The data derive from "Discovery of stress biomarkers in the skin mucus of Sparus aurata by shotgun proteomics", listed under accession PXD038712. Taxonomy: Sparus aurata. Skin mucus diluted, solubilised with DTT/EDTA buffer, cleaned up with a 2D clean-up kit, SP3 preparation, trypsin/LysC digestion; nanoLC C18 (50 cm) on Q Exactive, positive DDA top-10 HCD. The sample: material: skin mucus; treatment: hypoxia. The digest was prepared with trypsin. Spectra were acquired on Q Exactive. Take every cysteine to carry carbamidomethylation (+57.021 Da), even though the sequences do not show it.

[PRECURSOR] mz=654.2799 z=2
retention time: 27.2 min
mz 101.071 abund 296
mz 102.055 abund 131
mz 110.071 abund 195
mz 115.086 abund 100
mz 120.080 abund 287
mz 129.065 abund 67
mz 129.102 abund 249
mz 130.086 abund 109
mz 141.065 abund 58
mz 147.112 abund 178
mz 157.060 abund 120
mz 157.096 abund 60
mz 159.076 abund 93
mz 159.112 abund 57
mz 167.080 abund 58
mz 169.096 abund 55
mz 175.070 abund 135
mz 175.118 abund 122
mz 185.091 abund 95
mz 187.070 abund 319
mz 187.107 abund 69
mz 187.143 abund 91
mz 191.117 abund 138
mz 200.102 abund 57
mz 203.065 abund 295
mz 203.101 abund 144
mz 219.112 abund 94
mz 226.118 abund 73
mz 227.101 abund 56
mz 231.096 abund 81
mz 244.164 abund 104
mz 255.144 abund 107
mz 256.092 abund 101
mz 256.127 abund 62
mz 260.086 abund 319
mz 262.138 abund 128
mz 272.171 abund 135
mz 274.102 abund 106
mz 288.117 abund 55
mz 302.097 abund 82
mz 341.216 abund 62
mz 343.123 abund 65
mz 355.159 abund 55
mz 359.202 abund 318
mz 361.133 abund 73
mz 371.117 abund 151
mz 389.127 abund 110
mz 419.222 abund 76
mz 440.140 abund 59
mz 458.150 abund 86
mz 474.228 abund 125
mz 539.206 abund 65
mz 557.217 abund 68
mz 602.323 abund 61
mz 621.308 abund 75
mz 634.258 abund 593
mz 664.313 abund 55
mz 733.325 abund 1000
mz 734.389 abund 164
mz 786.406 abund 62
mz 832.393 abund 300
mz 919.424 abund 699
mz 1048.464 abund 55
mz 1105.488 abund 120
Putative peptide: SDGESVVCDSPR, probability 99%
Elemental formula: C50H82N16O23S; Precursor error: -0.5 ppm; Cleavages seen: 10 of 11; Source protein: Platelet glycoprotein Ib alpha chain-like (LOC115590022, A0A671U3P0); Protein's organism: Sparus aurata; Residues the ladder does not order: S1-D2
Peak assignments:
mz 101.071 abund 296 (unassigned)
mz 102.055 abund 131 (Imm-E)
mz 110.071 abund 195 (unassigned)
mz 115.086 abund 100 (unassigned)
mz 120.080 abund 287 (unassigned)
mz 129.065 abund 67 (unassigned)
mz 129.102 abund 249 (unassigned)
mz 130.086 abund 109 (unassigned)
mz 141.065 abund 58 (unassigned)
mz 147.112 abund 178 (unassigned)
mz 157.060 abund 120 (unassigned)
mz 157.096 abund 60 (int. SP-CO)
mz 159.076 abund 93 (int. GE-CO)
mz 159.112 abund 57 (int. SV-CO)
mz 167.080 abund 58 (int. SP-H2O)
mz 169.096 abund 55 (int. SV-H2O)
mz 175.070 abund 135 (a2)
mz 175.118 abund 122 (y1)
mz 185.091 abund 95 (int. SP)
mz 187.070 abund 319 (int. GE)
mz 187.107 abund 69 (int. SV)
mz 187.143 abund 91 (unassigned)
mz 191.117 abund 138 (unassigned)
mz 200.102 abund 57 (unassigned)
mz 203.065 abund 295 (b2)
mz 203.101 abund 144 (unassigned)
mz 219.112 abund 94 (unassigned)
mz 226.118 abund 73 (unassigned)
mz 227.101 abund 56 (unassigned)
mz 231.096 abund 81 (unassigned)
mz 244.164 abund 104 (unassigned)
mz 255.144 abund 107 (y2-NH3)
mz 256.092 abund 101 (int. GES-H2O)
mz 256.127 abund 62 (unassigned)
mz 260.086 abund 319 (b3)
mz 262.138 abund 128 (unassigned)
mz 272.171 abund 135 (y2)
mz 274.102 abund 106 (int. GES)
mz 288.117 abund 55 (unassigned)
mz 302.097 abund 82 (int. DGE)
mz 341.216 abund 62 (unassigned)
mz 343.123 abund 65 (unassigned)
mz 355.159 abund 55 (unassigned)
mz 359.202 abund 318 (y3)
mz 361.133 abund 73 (a4)
mz 371.117 abund 151 (b4-H2O)
mz 389.127 abund 110 (b4)
mz 419.222 abund 76 (unassigned)
mz 440.140 abund 59 (unassigned)
mz 458.150 abund 86 (b5-H2O)
mz 474.228 abund 125 (y4)
mz 539.206 abund 65 (unassigned)
mz 557.217 abund 68 (b6-H2O)
mz 602.323 abund 61 (unassigned)
mz 621.308 abund 75 (unassigned)
mz 634.258 abund 593 (y5)
mz 664.313 abund 55 (unassigned)
mz 733.325 abund 1000 (y6)
mz 734.389 abund 164 (unassigned)
mz 786.406 abund 62 (unassigned)
mz 832.393 abund 300 (y7)
mz 919.424 abund 699 (y8)
mz 1048.464 abund 55 (y9)
mz 1105.488 abund 120 (y10)